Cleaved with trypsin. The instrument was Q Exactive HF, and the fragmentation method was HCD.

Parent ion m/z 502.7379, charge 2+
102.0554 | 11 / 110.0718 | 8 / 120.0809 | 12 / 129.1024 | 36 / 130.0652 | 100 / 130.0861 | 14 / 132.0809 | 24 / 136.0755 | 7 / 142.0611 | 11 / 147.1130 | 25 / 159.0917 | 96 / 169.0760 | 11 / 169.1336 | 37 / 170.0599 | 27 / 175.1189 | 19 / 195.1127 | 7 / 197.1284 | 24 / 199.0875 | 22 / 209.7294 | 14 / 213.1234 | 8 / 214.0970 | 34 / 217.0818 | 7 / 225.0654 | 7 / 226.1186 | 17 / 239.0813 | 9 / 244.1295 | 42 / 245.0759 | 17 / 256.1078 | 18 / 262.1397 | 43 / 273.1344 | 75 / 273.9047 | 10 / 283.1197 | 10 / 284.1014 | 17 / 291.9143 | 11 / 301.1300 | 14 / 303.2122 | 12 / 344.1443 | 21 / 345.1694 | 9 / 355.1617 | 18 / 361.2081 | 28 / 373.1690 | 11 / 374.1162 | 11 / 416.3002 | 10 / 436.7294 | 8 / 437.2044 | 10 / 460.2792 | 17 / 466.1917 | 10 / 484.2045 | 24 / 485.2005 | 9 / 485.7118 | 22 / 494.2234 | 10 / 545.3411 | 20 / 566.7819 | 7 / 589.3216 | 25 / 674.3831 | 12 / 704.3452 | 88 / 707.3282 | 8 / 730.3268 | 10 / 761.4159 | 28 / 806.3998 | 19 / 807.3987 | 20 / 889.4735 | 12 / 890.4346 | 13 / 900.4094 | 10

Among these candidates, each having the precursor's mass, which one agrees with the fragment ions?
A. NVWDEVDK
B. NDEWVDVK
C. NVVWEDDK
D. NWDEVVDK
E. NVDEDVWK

D: NWDEVVDK.

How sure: confident, 99%
Identified fragments:
imm. E 102.06
y_1-18 129.10
y_1-17 130.09
y_1 147.11
imm. W 159.09
y_2-18 244.13
y_2 262.14
a_2 273.13
b_2-18 283.12
b_2-17 284.10
b_2 301.13
internal DEV 344.14
y_3 361.21
y_7-17(2+) 437.20
y_4 460.28
parent-17(2+) 494.22
y_5 589.32
y_6 704.35
y_7 890.43
Apparently also in the isolation window: WWNEQSEEIKR, 3+, precursor 502.24. Ions: y_1 175.12, y_2 303.21, b_2 373.17, y_3 416.30, y_4 545.34, y_5 674.38, y_6 761.42, y_7 889.47